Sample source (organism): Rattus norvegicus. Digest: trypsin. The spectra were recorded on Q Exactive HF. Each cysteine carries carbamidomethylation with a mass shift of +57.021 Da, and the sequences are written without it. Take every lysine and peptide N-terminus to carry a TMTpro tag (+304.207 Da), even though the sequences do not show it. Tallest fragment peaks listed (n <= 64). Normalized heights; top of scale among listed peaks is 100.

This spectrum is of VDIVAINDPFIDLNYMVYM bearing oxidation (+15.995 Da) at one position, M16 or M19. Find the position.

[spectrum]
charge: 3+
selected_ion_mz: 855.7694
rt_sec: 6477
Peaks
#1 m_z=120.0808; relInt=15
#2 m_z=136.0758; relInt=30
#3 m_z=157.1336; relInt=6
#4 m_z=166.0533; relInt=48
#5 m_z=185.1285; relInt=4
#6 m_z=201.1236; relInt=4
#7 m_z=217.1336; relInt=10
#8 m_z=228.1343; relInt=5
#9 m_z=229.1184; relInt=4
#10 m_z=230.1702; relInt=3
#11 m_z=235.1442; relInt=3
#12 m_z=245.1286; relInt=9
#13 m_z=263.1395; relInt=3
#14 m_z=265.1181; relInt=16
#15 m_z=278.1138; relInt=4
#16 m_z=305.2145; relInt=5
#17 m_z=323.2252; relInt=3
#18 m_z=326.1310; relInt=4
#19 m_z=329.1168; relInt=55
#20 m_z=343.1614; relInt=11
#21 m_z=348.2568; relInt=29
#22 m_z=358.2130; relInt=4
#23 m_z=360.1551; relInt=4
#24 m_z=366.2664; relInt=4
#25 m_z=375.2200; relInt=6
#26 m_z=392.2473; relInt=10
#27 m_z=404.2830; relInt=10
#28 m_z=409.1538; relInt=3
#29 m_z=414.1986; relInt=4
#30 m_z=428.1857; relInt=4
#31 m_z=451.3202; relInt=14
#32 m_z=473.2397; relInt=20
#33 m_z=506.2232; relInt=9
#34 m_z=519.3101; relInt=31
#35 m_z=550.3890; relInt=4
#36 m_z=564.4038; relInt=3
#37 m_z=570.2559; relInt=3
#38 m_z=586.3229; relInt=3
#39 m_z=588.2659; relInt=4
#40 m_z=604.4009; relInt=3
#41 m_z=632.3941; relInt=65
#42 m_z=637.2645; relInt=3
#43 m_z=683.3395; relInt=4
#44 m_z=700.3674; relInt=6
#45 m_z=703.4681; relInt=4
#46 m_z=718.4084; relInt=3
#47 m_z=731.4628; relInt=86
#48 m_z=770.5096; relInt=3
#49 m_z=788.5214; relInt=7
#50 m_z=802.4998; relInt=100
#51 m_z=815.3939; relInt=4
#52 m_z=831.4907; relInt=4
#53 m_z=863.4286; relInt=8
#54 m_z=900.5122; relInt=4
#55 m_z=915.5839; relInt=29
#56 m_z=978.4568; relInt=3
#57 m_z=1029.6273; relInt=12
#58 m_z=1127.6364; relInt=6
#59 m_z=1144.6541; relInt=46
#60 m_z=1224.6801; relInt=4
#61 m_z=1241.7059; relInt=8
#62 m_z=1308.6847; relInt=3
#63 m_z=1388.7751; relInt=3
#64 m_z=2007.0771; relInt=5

Modified at M19: VDIVAINDPFIDLNYMVYM[+15.9949]. The site that agrees with y1 at 166.0533, y2 at 329.1168 and y3 at 428.1857 is M19 and not M16.

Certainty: 99%
Annotated peaks:
120.0808  Imm-F
136.0758  Imm-Y
157.1336  int. AI-CO
166.0533  y1
185.1285  int. AI
201.1236  int. DI-CO
217.1336  int. PF-CO
228.1343  int. IN
229.1184  int. DI
235.1442  int. VY-CO
245.1286  int. PF
263.1395  int. VY
265.1181  y2-CH4SO
278.1138  int. NY
305.2145  whole tag
329.1168  y2
343.1614  int. IND
358.2130  int. PFI
360.1551  int. DPF
404.2830  b1
409.1538  int. NYM
414.1986  int. AIND
428.1857  y3
473.2397  int. DPFI
506.2232  int. DLNY
519.3101  b2
586.3229  int. PFIDL
604.4009  a3
632.3941  b3
700.3674  int. PFIDLN
703.4681  a4
731.4628  b4
802.4998  b5
915.5839  b6
1029.6273  b7
1127.6364  b8-NH3
1144.6541  b8
1224.6801  b9-NH3
1241.7059  b9
1388.7751  b10
2007.0771  b15